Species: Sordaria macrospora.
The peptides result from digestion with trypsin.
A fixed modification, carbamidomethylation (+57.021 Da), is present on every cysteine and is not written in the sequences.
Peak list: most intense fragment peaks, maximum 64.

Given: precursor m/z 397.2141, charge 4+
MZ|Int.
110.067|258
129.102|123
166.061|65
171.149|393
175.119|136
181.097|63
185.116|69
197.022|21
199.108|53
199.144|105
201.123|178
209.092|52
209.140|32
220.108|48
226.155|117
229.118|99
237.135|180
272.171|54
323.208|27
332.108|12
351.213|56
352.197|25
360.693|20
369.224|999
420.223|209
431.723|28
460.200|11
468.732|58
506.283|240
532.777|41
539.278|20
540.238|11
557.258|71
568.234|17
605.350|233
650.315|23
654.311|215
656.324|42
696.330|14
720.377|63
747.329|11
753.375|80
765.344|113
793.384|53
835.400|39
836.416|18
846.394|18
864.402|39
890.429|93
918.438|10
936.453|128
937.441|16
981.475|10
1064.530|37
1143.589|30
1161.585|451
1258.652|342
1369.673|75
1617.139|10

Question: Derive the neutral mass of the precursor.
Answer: First m/z − 1.00728, then × 4: 1584.827 Da.

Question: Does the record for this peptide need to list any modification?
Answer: No, none to report.

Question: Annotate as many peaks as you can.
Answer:
- y3, 369.224
- a2, 171.149
- y11, 1258.652
- y4, 506.283
- y5, 605.350
- int. PPKTDD, 654.311
- y11^3, 420.223
- int. VH, 237.135
- int. VE-CO, 201.123
- y1, 175.119
- y8, 936.453
- int. PK, 226.155
- b2, 199.144
- int. VE, 229.118
- y12-H2O, 1369.673
- int. PKTDD, 557.258
- y3^2, 185.116
- y6, 720.377
- y8^2, 468.732
- y3-H2O, 351.213
- y2, 272.171
- int. PKTDDV, 656.324
- y9^2, 532.777
- y7, 835.400
- int. VH-CO, 209.140
- y10-H2O, 1143.589
- int. PPK, 323.208
- y3-NH3, 352.197
- y6^2, 360.693
- int. PPKTD, 539.278
- int. TDD, 332.108
- int. KTDD, 460.200
- y8-H2O, 918.438

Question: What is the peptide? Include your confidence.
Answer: VVEPPKTDDVHPPR
P(correct): 0.99

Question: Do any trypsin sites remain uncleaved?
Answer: No cut occurred after K6, so the count is 1.

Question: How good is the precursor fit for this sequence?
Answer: Computed m/z 397.2138, giving +0.8 ppm error.

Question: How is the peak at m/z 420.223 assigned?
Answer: Ion y11^3 is the peak at m/z 420.223: the last 11 residues (PPKTDDVHPPR), charge 3+.

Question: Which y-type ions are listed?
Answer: y1, y2, y3, y4, y5, y6, y7, y8, y9 and y11.